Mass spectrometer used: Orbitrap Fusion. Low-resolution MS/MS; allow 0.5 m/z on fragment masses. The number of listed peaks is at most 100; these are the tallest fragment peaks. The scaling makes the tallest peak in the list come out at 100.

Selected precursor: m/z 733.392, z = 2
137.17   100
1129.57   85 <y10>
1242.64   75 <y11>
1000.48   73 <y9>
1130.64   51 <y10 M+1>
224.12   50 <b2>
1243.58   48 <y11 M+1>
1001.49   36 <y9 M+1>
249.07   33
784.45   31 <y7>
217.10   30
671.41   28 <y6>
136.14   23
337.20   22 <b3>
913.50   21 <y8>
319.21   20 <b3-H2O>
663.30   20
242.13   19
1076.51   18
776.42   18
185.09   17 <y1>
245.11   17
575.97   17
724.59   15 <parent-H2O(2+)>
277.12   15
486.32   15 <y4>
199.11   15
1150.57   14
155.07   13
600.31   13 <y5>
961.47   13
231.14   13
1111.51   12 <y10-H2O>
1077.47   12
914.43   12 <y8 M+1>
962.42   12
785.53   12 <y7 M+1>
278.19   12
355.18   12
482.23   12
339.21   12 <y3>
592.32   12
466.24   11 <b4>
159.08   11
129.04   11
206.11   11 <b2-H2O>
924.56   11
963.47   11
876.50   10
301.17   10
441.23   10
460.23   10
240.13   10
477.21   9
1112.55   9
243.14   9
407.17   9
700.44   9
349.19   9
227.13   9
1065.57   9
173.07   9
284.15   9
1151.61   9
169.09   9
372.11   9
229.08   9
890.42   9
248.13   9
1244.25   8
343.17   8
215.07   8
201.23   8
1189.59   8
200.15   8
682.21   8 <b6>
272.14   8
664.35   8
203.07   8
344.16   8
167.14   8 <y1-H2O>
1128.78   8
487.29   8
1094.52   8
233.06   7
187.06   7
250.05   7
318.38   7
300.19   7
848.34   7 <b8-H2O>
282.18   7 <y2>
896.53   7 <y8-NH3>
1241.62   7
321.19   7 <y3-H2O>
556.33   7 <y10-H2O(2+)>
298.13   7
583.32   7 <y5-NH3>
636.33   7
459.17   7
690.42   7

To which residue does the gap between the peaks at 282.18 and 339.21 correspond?
The step is 57.03; glycine (G) has residue mass 57.02 and matches it.

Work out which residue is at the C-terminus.
R = arginine.

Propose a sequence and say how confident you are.
SK(+8)LESELANFGPR(+10) (very strong, 99%)